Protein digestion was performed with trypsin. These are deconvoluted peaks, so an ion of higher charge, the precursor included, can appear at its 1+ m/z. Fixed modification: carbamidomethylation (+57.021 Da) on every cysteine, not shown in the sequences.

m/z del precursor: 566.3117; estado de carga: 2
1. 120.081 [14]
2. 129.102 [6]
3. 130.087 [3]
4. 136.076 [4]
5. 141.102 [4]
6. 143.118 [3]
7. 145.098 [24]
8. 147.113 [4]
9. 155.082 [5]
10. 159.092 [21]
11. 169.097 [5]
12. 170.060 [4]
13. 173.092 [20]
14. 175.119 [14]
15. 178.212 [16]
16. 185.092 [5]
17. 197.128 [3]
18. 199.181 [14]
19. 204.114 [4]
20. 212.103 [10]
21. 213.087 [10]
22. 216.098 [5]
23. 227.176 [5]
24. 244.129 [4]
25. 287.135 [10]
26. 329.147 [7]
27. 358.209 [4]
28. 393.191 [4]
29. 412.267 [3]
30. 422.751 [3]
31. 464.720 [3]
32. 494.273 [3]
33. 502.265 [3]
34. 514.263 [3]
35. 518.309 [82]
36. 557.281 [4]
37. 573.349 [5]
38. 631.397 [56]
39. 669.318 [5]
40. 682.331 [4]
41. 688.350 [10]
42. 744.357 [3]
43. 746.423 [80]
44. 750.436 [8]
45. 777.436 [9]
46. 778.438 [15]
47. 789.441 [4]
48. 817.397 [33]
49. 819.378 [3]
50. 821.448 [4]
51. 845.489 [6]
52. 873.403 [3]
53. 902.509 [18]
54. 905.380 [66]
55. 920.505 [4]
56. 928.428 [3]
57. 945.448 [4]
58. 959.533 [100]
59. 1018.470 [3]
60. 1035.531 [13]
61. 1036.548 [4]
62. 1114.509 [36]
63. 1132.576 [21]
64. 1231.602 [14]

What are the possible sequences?
ATGGVDIPVFR (high)

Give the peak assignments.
{"120.081": "immonium F", "145.098": "a(2)", "155.082": "b(2)-H2O", "173.092": "b(2)", "175.119": "y(1)", "197.128": "int. PV", "212.103": "b(3)-H2O", "216.098": "int. TGG", "287.135": "b(4)", "329.147": "int. GGVD", "518.309": "y(4)", "631.397": "y(5)", "746.423": "y(6)", "845.489": "y(7)", "902.509": "y(8)", "959.533": "y(9)"}